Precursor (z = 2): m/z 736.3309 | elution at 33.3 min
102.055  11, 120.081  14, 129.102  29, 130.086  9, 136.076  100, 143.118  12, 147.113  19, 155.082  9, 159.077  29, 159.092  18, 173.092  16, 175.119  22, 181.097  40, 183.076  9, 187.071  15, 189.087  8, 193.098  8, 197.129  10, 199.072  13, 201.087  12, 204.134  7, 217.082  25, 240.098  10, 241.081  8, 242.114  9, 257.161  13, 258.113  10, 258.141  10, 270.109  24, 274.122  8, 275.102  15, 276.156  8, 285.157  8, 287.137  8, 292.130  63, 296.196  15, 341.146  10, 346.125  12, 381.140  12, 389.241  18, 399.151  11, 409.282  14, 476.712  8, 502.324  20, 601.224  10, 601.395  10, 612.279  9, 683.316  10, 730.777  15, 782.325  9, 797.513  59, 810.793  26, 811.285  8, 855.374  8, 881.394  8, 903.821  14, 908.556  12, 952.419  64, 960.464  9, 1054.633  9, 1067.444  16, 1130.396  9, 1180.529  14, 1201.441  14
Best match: YQIDPD[+57.0215]AC[+57.0215]FSAK
Estimated confidence: strong
Modifications: carbamidomethylation on D6 and carbamidomethylation on C8
Elemental formula: C64H94N16O22S
Monoisotopic mass: 1470.6449 Da
Precursor error: +1.6 ppm
Bond coverage: 7 of 11
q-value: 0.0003
Measured neutral mass: 1470.647 Da
Peak identities:
102.055  11 ?, 120.081  14 F immonium, 129.102  29 y1-18, 130.086  9 y1-17, 136.076  100 Y immonium, 143.118  12 ?, 147.113  19 y1, 155.082  9 ?, 159.077  29 ?, 159.092  18 ?, 173.092  16 ?, 175.119  22 ?, 181.097  40 ?, 183.076  9 ?, 187.071  15 ?, 189.087  8 ?, 193.098  8 ?, 197.129  10 ?, 199.072  13 ?, 201.087  12 ?, 204.134  7 ?, 217.082  25 ?, 240.098  10 ?, 241.081  8 ?, 242.114  9 ?, 257.161  13 ?, 258.113  10 ?, 258.141  10 ?, 270.109  24 ?, 274.122  8 b2-18, 275.102  15 b2-17, 276.156  8 ?, 285.157  8 ?, 287.137  8 ?, 292.130  63 b2, 296.196  15 ?, 341.146  10 internal PD[+57.0215]A, 346.125  12 ?, 381.140  12 ?, 389.241  18 ?, 399.151  11 ?, 409.282  14 ?, 476.712  8 y8(2+), 502.324  20 ?, 601.224  10 ?, 601.395  10 ?, 612.279  9 y5, 683.316  10 y6, 730.777  15 ?, 782.325  9 ?, 797.513  59 ?, 810.793  26 ?, 811.285  8 ?, 855.374  8 y7, 881.394  8 ?, 903.821  14 ?, 908.556  12 ?, 952.419  64 y8, 960.464  9 ?, 1054.633  9 ?, 1067.444  16 y9, 1130.396  9 ?, 1180.529  14 y10, 1201.441  14 ?

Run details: Species of origin: Equus caballus. The sample: material: embryo (conceptus). The peptides result from digestion with trypsin. For these measurements the instrument was Q Exactive HF and fragmentation was done by HCD.